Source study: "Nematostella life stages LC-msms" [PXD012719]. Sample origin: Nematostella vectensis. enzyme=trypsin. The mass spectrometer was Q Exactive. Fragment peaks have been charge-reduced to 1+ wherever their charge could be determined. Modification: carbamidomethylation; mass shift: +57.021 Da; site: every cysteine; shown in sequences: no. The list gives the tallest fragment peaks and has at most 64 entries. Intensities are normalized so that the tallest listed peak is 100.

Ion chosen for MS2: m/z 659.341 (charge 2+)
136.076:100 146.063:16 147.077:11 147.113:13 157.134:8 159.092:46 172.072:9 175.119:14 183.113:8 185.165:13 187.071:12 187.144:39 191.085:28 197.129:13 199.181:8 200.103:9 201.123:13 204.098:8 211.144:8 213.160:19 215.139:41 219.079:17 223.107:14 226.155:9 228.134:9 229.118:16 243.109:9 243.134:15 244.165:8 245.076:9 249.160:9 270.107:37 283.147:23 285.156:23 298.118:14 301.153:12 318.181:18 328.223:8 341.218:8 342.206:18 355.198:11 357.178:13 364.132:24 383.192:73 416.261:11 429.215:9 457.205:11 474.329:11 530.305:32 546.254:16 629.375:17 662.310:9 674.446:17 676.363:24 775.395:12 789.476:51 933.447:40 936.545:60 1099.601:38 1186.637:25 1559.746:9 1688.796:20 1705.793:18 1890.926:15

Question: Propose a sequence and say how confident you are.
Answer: MSYFDSLTILK
P(correct): 99%

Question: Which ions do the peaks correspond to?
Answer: 136.076 immonium Y, 147.113 y1, 191.085 a2, 219.079 b2, 328.223 int(LTI), 364.132 b3-H2O, 474.329 y4, 674.446 y6, 789.476 y7, 936.545 y8, 1099.601 y9, 1186.637 y10

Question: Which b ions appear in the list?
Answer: b2.

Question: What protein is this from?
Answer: Gelsolin-like domain-containing protein (NEMVEDRAFT_v1g177729, A7RGU9), residues 139 to 149.

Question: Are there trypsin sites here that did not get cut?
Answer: No, none.